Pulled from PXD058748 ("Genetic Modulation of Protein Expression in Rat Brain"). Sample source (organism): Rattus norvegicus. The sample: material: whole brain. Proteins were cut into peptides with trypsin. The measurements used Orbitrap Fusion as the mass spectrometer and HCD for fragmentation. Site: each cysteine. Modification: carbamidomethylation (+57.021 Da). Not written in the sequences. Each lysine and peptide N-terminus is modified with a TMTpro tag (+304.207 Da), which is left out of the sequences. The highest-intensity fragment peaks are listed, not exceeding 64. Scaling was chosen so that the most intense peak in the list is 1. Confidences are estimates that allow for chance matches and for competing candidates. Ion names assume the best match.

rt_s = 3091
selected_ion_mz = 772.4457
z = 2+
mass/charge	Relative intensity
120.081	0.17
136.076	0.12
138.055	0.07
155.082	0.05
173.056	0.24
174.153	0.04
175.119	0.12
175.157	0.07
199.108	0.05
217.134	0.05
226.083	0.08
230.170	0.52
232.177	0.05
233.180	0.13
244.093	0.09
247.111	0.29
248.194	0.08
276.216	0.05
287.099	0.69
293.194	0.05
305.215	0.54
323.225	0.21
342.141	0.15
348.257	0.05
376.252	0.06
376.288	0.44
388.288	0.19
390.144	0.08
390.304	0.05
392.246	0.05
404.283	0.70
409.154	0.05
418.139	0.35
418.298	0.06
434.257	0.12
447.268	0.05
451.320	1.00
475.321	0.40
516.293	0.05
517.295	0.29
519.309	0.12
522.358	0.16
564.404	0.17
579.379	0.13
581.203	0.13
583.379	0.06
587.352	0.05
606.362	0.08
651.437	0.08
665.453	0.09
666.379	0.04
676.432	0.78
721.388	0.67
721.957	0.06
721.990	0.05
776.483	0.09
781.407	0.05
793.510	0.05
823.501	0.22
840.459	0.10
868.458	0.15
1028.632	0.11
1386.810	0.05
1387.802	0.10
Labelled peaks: 451.320 y1; 522.358 y2; 579.379 y3; 676.432 y4; 823.501 y5; 404.283 b1; 475.321 b2; 606.362 b3; 721.388 b4; 868.458 b5; 376.288 a1; 840.459 a5; 155.082 int PG; 120.081 immonium F; 305.215 whole tag
Best match: VAMDFPGAK (confidence 0.99)
Theoretical neutral mass: 1542.8725 Da | Bonds covered: 8 of 8 | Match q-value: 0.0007 | Protein match: Aminomethyltransferase (Amt, Q5XI85) | Position in protein: 298-306 | Species: Rattus norvegicus | Order not shown by the fragments: none